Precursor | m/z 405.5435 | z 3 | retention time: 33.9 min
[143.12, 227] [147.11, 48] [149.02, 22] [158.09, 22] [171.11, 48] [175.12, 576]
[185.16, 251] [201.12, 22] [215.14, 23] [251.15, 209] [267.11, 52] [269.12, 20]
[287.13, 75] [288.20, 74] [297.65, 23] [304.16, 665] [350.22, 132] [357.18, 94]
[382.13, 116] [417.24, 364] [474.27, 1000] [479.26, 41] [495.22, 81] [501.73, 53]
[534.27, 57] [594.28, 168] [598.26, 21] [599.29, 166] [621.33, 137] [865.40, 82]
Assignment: VLHEN(deam)FGIER
Confidence: 99%
Modified residues: deamidation on N5 | Formula: C54H83N15O17 | Calculated monoisotopic mass: 1213.6091 Da | Precursor error: -0.4 ppm | Share of listed intensity explained: 89% | Bonds covered: 8 of 9 | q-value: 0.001 | Order not shown by the fragments: V1-L2
Peak annotations:
143.12,int. GI-CO
158.09,y1-NH3
171.11,int. GI
175.12,y1
185.16,a2
251.15,int. LH
267.11,int. HE
287.13,y2-NH3
297.65,b5^2
304.16,y2
350.22,b3
382.13,int. HEN(deam)
417.24,y3
474.27,y4
479.26,b4
495.22,int. LHEN(deam)
501.73,y8^2
594.28,b5
621.33,y5
865.40,y7

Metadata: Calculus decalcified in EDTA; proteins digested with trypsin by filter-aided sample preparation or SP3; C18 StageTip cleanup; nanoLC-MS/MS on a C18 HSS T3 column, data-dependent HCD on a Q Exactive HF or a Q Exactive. Sample conditions: organism: Homo sapiens; material: dental calculus (ancient). The proteins were cleaved with trypsin. Note that the instrument was Q Exactive HF.